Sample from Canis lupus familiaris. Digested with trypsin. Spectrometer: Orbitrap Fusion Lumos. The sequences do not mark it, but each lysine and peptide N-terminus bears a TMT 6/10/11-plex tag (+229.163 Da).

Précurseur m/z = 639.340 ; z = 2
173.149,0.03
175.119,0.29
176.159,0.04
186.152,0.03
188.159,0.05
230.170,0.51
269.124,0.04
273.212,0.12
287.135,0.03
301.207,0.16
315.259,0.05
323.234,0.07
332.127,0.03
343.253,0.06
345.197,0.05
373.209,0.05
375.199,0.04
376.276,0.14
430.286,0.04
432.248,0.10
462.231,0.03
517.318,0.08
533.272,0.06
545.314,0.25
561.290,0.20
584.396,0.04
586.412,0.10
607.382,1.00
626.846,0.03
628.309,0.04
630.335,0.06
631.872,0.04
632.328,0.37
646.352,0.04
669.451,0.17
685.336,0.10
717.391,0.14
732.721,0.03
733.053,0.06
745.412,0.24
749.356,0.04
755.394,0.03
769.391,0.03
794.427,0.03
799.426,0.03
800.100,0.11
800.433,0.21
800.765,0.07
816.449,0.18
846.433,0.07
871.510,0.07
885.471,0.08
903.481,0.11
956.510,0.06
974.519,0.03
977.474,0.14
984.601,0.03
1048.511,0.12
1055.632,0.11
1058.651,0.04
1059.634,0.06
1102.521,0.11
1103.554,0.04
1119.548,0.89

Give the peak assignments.
y1 +R 175.119; y3 +AE 375.199; y4 +S 462.231; y5 +A 533.272; y6 +L 646.352; y7 +A 717.391; y8 +E 846.433; y9 +M 977.474; b1 +A 301.207; b2 +M 432.248; b3 +E 561.290; b4 +A 632.328; b5 +L 745.412; b6 +A 816.449; b7 +S 903.481; b8 +A 974.519; b9 +E 1103.554; y2-17 287.135; b7-18 885.471; b8-18 956.510; a1 273.212; precursor-18^2 630.335; internal MEA 332.127; whole tag 230.170

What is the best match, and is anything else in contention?
1. AMEALASAER | 0.99